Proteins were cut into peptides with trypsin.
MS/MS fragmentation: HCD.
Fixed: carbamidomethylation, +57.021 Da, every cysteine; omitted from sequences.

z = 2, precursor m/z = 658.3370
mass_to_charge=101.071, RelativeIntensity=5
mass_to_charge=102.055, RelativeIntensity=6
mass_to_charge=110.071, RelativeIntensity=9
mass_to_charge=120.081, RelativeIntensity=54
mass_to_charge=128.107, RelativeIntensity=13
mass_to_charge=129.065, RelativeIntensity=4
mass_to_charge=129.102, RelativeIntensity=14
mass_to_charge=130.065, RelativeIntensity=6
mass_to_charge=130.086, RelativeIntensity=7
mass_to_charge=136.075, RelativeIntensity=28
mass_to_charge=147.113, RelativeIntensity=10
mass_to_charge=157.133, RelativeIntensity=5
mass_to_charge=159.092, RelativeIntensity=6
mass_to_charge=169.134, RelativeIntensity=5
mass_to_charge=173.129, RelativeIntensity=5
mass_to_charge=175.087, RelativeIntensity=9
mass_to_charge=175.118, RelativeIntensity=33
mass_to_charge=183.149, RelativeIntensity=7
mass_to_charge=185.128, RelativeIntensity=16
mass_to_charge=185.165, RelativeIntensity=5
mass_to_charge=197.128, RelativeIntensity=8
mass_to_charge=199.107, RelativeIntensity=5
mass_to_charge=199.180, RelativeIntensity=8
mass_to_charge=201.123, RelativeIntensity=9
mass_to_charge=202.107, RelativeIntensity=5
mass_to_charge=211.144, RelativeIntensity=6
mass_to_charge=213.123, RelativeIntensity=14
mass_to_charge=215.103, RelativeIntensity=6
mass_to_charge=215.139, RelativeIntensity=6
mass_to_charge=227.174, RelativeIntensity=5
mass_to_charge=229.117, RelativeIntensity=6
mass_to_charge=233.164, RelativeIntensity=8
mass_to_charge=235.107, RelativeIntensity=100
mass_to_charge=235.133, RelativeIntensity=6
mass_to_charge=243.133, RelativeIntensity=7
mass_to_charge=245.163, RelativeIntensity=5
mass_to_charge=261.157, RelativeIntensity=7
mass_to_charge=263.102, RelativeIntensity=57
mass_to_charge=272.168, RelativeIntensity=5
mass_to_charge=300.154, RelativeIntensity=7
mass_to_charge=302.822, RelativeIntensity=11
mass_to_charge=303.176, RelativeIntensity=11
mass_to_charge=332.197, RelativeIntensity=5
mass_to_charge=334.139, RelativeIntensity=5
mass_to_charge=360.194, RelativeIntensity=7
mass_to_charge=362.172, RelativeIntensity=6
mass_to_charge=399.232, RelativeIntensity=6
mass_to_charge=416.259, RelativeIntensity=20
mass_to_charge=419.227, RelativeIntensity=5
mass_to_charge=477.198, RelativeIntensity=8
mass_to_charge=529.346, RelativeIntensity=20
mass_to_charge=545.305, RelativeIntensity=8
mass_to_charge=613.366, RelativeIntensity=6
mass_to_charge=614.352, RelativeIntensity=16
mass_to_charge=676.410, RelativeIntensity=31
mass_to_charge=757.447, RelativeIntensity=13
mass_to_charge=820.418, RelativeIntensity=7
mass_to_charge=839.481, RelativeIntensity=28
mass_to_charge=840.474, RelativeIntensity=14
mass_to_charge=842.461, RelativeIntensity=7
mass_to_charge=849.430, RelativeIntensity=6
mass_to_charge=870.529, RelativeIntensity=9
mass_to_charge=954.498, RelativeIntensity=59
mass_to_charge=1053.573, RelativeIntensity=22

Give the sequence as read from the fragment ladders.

For the precursor at m/z 658.3370 in charge state 2+, the neutral mass is 1314.659 Da.

y series, reading in from the C-terminus, initial value water plus a proton (19.018):
y1 175.118: +156.100 = R
y2 303.176: +128.058 = Q
y3 416.259: +113.083 = L/I
y4 529.346: +113.087 = L/I
y5 676.410: +147.064 = F
y6 839.481: +163.071 = Y
y7 954.498: +115.017 = D
y8 1053.573: +99.075 = V
Spacing between the final y ion and MH+: 262.09 = a gap that may be D + F, or M + M (this step gives no order)

The b ions, taken from the N-terminus, build up from a proton (1.007):
b2 263.102: +262.095 = a gap that may be D + F, or M + M (this step gives no order)
b3 362.172: +99.070 = V
b4 477.198: +115.026 = D

These singly charged ions give only part of the sequence: [gap 262.095]VDYFLLQR. Leu and Ile weigh the same, so both are written L.

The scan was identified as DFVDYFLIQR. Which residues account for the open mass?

DF accounts for the 262.095 gap (calc. 262.095).
The peptide's calculated mass is 1314.661 Da.

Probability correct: 99%
Labelled peaks: 101.07: immonium Q; 120.08: immonium F; 136.08: immonium Y; 175.12: y1; 199.18: LI-CO internal; 215.10: VD internal; 227.17: LI internal; 233.16: FL-CO internal; 235.11: a2; 261.16: FL internal; 263.10: b2; 303.18: y2; 362.17: b3; 399.23: y3-NH3; 416.26: y3; 477.20: b4; 529.35: y4; 676.41: y5; 839.48: y6; 954.50: y7; 1053.57: y8